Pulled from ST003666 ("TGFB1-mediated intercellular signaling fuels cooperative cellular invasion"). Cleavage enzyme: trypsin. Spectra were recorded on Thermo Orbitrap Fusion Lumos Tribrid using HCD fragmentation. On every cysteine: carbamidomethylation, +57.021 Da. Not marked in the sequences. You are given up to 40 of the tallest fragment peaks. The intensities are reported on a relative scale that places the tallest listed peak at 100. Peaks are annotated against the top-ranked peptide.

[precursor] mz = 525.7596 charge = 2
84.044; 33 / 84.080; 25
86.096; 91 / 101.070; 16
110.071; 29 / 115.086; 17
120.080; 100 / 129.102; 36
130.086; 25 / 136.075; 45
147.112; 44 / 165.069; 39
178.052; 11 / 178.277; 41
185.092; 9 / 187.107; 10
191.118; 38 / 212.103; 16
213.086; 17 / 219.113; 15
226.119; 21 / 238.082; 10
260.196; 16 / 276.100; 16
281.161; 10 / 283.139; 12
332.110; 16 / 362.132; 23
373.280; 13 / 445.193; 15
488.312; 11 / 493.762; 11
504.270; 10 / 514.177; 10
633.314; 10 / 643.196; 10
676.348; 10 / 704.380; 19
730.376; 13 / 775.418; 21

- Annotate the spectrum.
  {"Imm-L/I": 86.096, "y1": 147.112, "y1-H2O": 129.102, "Imm-E-H2O": 84.044, "Imm-K-NH3": 84.080, "y1-NH3": 130.086, "y7": 775.418, "y6": 704.380, "internal SED": 332.110, "y2": 260.196, "b2": 276.100, "b2-CH4SO": 212.103, "Imm-Q": 101.070, "internal SEDL": 445.193, "y3": 373.280, "b3-CH4SO": 283.139, "precursor-CH4SO^2": 493.762}

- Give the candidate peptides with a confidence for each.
  * M(ox)QASEDLLK: 99%